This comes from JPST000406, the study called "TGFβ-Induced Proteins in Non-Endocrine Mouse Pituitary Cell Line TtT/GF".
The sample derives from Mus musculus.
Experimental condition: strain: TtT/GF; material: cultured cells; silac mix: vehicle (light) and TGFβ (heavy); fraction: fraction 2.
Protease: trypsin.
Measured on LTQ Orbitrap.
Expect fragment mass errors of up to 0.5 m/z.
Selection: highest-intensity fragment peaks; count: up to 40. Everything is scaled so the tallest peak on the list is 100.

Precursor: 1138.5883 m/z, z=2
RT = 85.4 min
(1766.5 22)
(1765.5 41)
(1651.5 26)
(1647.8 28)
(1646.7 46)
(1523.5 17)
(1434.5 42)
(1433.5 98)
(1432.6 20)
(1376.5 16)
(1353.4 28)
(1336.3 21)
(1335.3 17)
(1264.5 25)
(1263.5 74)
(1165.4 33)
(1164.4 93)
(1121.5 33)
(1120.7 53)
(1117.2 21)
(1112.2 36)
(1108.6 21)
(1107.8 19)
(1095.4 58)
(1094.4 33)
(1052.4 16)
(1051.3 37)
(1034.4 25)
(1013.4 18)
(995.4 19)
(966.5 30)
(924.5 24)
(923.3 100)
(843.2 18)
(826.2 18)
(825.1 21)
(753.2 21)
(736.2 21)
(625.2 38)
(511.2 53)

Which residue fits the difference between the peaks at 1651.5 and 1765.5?
A gap of 114.0 fits asparagine (N), residue mass 114.0.

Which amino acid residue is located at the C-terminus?
Lysine (K).

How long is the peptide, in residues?
22 residues long.

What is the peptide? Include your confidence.
TNELGDGGVGLVLQGLQNPTC(+57.02)K(+6.02) (prob. 99%)

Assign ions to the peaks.
511.2 → y4
625.2 → y5
736.2 → y6-NH3
753.2 → y6
825.1 → b9-H2O
843.2 → b9
923.3 → y8
924.5 → y8 M+1
966.5 → y19^2+
995.4 → b11-H2O
1013.4 → b11
1034.4 → y9-NH3
1051.3 → y9
1052.4 → y9 M+1
1094.4 → b12-H2O
1112.2 → b12
1164.4 → y10
1165.4 → y10 M+1
1263.5 → y11
1264.5 → y11 M+1
1335.3 → b14-H2O
1336.3 → b14-NH3
1353.4 → b14
1376.5 → y12
1433.5 → y13
1434.5 → y13 M+1
1523.5 → b16
1646.7 → y16
1647.8 → y16 M+1
1651.5 → b17
1765.5 → b18
1766.5 → b18 M+1